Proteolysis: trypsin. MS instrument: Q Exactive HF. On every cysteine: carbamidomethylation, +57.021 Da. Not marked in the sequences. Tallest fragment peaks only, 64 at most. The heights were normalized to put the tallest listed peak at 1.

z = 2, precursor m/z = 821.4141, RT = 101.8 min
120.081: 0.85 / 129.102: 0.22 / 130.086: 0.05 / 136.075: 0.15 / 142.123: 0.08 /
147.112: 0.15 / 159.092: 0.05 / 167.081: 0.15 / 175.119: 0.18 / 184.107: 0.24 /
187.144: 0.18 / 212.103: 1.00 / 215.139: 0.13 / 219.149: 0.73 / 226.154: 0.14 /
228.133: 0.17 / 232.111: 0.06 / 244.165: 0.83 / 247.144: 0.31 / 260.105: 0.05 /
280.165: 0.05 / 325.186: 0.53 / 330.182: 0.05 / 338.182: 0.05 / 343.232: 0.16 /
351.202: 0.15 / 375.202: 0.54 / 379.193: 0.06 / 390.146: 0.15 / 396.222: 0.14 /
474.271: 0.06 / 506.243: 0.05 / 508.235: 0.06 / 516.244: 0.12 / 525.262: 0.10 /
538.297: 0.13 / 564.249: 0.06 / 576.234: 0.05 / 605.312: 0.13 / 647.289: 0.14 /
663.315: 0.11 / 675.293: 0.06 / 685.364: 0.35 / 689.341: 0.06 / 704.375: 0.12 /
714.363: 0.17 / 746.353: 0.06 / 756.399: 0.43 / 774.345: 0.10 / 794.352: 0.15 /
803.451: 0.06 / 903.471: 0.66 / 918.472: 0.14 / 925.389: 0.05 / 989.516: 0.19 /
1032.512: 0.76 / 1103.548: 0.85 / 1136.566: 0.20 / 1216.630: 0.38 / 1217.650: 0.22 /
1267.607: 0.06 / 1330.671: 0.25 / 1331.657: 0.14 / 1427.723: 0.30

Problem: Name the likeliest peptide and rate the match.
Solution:
1. FVQMFADVVMMVPK	very strong

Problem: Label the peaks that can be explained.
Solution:
147.112 → y1
244.165 → y2
343.232 → y3
474.271 → y4
605.312 → y5
704.375 → y6
803.451 → y7
918.472 → y8
989.516 → y9
1136.566 → y10
1267.607 → y11
247.144 → b2
375.202 → b3
506.243 → b4
129.102 → y1-H2O
130.086 → y1-NH3
226.154 → y2-H2O
689.341 → y12-H2O++
219.149 → a2
330.182 → int(VVM)
120.081 → immonium F
Probable co-eluting peptide: ITPNLAEFAFSLYR [z=2] - y1 175.119, b2 215.139, y2 338.182, y4 538.297, y5 685.364, y6 756.399, y7 903.471, y8 1032.512, y9 1103.548, y10 1216.630, y11 1330.671, y12 1427.723